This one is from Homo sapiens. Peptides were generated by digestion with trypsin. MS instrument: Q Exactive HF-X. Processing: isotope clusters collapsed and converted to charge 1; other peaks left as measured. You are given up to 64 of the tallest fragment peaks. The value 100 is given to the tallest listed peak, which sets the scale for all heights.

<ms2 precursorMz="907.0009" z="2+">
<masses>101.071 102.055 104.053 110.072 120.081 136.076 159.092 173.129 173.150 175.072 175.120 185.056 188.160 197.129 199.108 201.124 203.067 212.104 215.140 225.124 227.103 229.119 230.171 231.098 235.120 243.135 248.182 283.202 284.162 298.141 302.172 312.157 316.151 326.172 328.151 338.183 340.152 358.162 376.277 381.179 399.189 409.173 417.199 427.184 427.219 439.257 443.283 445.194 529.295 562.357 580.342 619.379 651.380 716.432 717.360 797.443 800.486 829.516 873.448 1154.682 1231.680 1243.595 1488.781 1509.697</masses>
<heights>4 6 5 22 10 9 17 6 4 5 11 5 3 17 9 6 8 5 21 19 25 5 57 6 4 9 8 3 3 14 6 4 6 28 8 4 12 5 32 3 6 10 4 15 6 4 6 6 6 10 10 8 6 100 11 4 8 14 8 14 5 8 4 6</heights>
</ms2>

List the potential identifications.
ELDSITPEVLPGWK[+229.1629]
Estimated confidence: almost certain
Next best: none

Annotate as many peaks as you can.
102.055: a1+
159.092: imm W
173.129: int(SI-CO)
175.072: int(DS-CO)
185.056: int(DS-H2O)
199.108: int(TP)
201.124: int(SI)
203.067: int(DS)
215.140: a2+
225.124: b2-H2O+
227.103: int(PE)
229.119: int(LD)
230.171: whole tag
243.135: b2+
284.162: int(SIT-H2O)
298.141: int(LDS-H2O)
302.172: int(SIT)
316.151: int(LDS)
326.172: int(PEV)
328.151: int(TPE)
340.152: b3-H2O+
358.162: b3+
376.277: y1+
417.199: a4+
427.184: b4-H2O+
427.219: int(TPEV)
439.257: int(PEVL)
445.194: b4+
562.357: y2+
619.379: y3+
716.432: y4+
829.516: y5+
1154.682: y8+

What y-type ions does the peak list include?
y1, y2, y3, y4, y5 and y8.

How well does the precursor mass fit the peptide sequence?
The m/z should be 907.0009 in theory, so the error is 0.0 ppm.

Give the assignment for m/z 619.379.
That peak, m/z 619.379, is y3+: the last 3 residues (GWK), charge 1+.

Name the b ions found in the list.
b2, b3 and b4.